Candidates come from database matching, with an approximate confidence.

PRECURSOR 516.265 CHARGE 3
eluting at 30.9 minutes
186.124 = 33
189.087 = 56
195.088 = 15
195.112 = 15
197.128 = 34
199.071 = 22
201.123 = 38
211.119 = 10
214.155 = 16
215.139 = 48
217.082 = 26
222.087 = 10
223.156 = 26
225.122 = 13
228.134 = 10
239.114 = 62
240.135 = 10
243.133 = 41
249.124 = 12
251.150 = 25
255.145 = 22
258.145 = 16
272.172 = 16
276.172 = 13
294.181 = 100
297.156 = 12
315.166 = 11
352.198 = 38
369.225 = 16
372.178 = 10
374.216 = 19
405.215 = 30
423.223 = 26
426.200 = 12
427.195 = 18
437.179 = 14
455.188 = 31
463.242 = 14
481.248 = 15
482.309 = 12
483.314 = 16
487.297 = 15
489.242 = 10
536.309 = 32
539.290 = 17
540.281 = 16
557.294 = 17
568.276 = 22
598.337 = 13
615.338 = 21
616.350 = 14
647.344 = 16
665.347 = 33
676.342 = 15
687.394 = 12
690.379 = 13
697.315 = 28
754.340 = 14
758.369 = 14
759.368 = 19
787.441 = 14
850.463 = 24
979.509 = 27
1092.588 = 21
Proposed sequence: DTTHLEGKELEFK - 0.99
Modified residues: none | Elemental formula: C68H107N17O24 | Calculated monoisotopic mass: 1545.7675 Da | Bond coverage: 10 of 12 | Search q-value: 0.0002 | Stretches of unproven order: D1-T2, F12-K13
Assigned peaks:
| m/z | ion |
|---|---|
| 189.087 | a2 |
| 199.071 | b2-H2O |
| 217.082 | b2 |
| 276.172 | y2-H2O |
| 294.181 | y2 |
| 297.156 | int(EGK-H2O) |
| 315.166 | int(EGK) |
| 352.198 | int(THL) |
| 372.178 | int(ELE) |
| 405.215 | y3-H2O |
| 423.223 | y3 |
| 427.195 | a4 |
| 437.179 | b4-H2O |
| 455.188 | b4 |
| 481.248 | y8-H2O++ |
| 536.309 | y4 |
| 540.281 | a5 |
| 568.276 | b5 |
| 615.338 | y10++ |
| 647.344 | y5-H2O |
| 665.347 | y5 |
| 697.315 | b6 |
| 754.340 | b7 |
| 850.463 | y7 |
| 979.509 | y8 |
| 1092.588 | y9 |

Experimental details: For digestion, trypsin was used. Instrument: Q Exactive; fragmentation: HCD.